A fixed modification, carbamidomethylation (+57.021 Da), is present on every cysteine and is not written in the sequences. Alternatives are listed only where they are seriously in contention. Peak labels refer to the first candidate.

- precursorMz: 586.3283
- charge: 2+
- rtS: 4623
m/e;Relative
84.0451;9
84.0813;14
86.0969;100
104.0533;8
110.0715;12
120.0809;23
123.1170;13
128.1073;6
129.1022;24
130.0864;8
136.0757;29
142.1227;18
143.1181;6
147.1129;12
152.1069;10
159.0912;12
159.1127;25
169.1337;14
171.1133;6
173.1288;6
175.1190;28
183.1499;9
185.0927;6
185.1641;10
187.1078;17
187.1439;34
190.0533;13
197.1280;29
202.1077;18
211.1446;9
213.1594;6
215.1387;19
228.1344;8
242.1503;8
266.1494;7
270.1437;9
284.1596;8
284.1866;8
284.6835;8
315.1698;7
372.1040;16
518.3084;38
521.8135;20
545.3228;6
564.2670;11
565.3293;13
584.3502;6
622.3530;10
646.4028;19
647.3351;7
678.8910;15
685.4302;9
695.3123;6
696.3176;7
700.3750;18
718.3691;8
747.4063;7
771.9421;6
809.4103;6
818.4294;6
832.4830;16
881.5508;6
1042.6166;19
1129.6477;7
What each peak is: {"y1": 175.1190, "y6": 685.4302, "y8": 881.5508, "b1": 190.0533, "L/I immonium": 86.0969, "M immonium": 104.0533}
Plausible peptides:
1. [Acetyl]-M[Oxidation]TPVNVALIR (prob. 90%)
Elemental formula: C51H90N14O15S
Mass error: -0.9 ppm
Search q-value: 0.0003
Source protein: Muscleblind-like protein 3 (Mbnl3, Q8R003)
Residues: 1-10
Precursor neutral mass: 1170.642 Da
Looks chimeric with: LTSVLNSPLWKPVFR, 3+, precursor 586.34. Ions: b2 215.1387, y4 518.3084, y5 646.4028, y6 832.4830, y8 1042.6166, y9 1129.6477

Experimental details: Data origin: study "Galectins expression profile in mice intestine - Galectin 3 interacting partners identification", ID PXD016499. Sampled organism(s): Mus musculus. Recorded for this sample: strain: C57BL/6; material: jejunum enterocytes. Digestion enzyme: trypsin. MS/MS fragmentation: HCD.